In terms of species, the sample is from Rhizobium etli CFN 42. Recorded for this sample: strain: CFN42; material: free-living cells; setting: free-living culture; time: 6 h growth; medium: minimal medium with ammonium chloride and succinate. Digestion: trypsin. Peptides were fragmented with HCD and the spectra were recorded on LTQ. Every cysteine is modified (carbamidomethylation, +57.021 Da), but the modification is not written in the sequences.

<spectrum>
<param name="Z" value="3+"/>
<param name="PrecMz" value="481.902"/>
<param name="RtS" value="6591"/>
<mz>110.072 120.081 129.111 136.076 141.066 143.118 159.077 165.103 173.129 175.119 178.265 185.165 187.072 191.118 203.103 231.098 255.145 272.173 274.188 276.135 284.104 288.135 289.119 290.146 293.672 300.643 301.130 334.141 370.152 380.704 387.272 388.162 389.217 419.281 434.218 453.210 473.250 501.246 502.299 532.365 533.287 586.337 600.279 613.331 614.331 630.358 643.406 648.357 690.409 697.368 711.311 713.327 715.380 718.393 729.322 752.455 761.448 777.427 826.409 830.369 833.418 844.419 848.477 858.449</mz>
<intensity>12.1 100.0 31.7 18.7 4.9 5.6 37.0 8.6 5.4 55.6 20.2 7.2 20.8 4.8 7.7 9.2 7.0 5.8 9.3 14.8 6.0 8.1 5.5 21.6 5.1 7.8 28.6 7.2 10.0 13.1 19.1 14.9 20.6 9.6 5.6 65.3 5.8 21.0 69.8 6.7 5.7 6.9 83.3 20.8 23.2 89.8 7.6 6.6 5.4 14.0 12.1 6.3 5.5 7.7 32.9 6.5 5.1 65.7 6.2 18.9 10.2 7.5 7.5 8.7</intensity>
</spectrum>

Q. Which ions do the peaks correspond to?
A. 110.072 = immonium H | 120.081 = immonium F | 136.076 = immonium Y | 175.119 = y1 | 203.103 = TE-CO internal | 231.098 = TE internal | 290.146 = y2 | 300.643 = y4²⁺ | 301.130 = b2 | 370.152 = b3-H2O | 388.162 = b3 | 453.210 = y3 | 473.250 = a4 | 501.246 = b4 | 586.337 = a5 | 600.279 = y4 | 614.331 = b5 | 697.368 = b6-H2O | 711.311 = y5-H2O | 715.380 = b6 | 729.322 = y5 | 826.409 = b7-H2O | 830.369 = y6 | 844.419 = b7

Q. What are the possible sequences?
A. YHSLITEFYDR
Conf.: secure

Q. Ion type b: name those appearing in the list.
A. b2, b3, b4, b5, b6 and b7.